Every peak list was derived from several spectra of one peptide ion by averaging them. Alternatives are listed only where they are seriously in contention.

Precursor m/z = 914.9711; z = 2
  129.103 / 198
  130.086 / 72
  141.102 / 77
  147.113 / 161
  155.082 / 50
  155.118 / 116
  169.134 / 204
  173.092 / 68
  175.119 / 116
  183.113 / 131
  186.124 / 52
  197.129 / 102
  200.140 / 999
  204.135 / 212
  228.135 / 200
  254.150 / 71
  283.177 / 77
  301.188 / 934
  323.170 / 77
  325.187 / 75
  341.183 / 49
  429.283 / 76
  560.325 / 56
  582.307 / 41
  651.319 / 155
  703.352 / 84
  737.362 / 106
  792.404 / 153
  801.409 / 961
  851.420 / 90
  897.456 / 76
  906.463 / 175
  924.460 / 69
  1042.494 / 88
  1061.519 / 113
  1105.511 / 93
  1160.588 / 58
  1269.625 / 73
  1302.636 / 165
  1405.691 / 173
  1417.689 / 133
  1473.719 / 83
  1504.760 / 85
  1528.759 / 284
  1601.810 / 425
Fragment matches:
* 129.103 = y1-H2O
* 130.086 = y1-NH3
* 147.113 = y1
* 155.082 = int PG
* 169.134 = int PV-CO
* 186.124 = y2-H2O
* 197.129 = int PV
* 200.140 = a2
* 204.135 = y2
* 228.135 = b2
* 254.150 = int PVG
* 283.177 = y3-H2O
* 301.188 = y3
* 325.187 = b3
* 341.183 = int PVGS
* 429.283 = y4
* 560.325 = y5
* 703.352 = y13++
* 792.404 = y7-H2O
* 801.409 = y15++
* 906.463 = precursor-NH3++
* 924.460 = y8
* 1061.519 = y9
* 1160.588 = y10
* 1269.625 = b12
* 1405.691 = y13
* 1504.760 = y14
* 1528.759 = b14
* 1601.810 = y15
Hits:
1) NIPVGSTVHNVEMKPGK and a sodium ion in place of a proton (+21.982 Da), position not fixed by the fragments 99%
Source protein: Large ribosomal subunit protein uL2 (rplB, P60422) | Location: 134-150 | Species: Escherichia coli

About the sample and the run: Organism(s): Escherichia coli. Fragmented using HCD.